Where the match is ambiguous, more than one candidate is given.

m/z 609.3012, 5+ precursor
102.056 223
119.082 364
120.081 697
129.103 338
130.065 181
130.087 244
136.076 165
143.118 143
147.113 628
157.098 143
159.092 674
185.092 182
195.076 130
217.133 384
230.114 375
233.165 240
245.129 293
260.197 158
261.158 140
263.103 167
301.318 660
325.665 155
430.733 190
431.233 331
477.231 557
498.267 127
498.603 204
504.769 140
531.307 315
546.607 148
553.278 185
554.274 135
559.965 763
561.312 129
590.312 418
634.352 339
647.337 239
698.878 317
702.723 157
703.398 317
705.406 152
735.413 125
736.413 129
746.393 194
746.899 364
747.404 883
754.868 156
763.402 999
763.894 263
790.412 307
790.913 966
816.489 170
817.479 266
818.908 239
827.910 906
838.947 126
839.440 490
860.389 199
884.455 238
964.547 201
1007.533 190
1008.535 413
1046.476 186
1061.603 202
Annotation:
102.056  imm(E)
129.103  y1-H2O
130.087  y1-NH3
147.113  y1
159.092  imm(W)
230.114  b2
260.197  y2
634.352  y11^2
698.878  y12^2
763.402  y13^2
818.908  y14-H2O^2
827.910  y14^2
884.455  y15^2
Peptide matches:
#1 TQLSRMQEDWIEEECHRVEAQLALK - highly likely
PTMs: none
Elemental formula: C129H208N38O43S2
Calculated monoisotopic mass: 3041.4699 Da
Error: -0.1 ppm
Backbone bonds with an ion: 8 of 24
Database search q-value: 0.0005

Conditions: Sample organism: Mus musculus. Experimental condition: strain: C57BL/10J; extract: SDS lysate, MED FASP LysC and trypsin digest. Peptides were generated by digestion with trypsin. Instrument: Q Exactive HF, HCD.